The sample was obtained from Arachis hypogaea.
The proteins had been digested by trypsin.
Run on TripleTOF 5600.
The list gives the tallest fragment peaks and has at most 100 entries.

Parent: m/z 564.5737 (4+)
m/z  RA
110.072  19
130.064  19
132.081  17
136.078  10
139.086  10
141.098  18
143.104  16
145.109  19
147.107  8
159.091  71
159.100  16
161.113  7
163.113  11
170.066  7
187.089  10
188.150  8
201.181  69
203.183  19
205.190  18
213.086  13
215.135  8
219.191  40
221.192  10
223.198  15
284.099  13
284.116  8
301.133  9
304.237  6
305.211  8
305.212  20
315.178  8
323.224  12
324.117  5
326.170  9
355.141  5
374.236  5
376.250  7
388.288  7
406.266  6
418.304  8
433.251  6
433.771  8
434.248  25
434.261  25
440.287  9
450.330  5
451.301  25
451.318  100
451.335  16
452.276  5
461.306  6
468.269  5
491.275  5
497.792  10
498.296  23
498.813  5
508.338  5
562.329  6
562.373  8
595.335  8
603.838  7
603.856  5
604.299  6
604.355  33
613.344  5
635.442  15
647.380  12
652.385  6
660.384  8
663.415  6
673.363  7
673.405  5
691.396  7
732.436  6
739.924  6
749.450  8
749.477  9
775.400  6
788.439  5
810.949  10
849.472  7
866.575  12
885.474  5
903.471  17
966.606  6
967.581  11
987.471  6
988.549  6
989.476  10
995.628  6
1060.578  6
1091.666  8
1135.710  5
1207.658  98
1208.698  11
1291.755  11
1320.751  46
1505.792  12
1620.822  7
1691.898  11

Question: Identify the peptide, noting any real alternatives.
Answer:
1. (itraq8)-EK(itraq8)EPDIWNAIK(itraq8) (prob. 99%)

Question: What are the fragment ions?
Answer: 451.318 [y1]; 635.442 [y3]; 749.477 [y4]; 468.269 [y5^2+]; 434.261 [b1]; 866.575 [b2]; 433.771 [b2^2+]; 995.628 [b3]; 498.296 [b3^2+]; 1207.658 [b5]; 604.355 [b5^2+]; 1320.751 [b6]; 1620.822 [b8]; 810.949 [b8^2+]; 1691.898 [b9]; 732.436 [y4-17]; 595.335 [b5-18^2+]; 652.385 [b6-17^2+]; 406.266 [a1]; 967.581 [a3]; 326.170 [internal-PDI]; 159.091 [imm. W]; 305.211 [whole tag]

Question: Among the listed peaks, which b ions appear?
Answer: b1, b2, b3, b5, b6, b8 and b9.

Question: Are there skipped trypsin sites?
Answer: Yes: after K2 (1 in all).